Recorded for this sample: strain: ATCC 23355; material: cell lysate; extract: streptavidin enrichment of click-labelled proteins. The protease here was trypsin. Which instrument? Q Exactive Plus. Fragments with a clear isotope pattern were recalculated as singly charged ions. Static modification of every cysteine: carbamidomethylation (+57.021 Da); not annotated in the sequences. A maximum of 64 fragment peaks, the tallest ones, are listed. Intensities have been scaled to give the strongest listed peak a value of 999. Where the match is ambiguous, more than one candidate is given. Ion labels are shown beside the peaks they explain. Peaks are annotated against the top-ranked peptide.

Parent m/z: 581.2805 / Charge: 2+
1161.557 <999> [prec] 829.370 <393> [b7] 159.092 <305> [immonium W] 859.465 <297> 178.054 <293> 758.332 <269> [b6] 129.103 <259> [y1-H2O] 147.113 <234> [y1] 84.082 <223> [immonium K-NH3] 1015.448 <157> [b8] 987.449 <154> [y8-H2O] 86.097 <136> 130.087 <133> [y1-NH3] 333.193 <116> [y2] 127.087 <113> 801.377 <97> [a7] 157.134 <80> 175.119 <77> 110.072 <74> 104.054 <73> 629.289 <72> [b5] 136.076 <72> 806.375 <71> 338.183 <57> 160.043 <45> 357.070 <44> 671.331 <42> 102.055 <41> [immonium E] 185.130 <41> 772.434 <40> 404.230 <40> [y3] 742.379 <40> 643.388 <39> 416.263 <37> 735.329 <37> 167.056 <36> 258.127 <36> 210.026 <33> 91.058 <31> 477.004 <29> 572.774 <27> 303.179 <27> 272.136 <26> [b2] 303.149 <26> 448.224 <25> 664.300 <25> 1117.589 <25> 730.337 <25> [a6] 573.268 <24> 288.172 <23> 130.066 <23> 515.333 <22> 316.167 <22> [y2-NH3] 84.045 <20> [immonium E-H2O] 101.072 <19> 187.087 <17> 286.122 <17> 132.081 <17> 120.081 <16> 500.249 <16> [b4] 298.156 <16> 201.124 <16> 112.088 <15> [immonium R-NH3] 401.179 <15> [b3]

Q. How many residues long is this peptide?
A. A total of 9 residues.

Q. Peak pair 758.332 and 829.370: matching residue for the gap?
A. Subtraction gives 71.038, which matches the residue mass of alanine (A) (71.037).

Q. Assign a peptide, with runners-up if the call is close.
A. RDEVEEAWK
Confidence in the match: 99%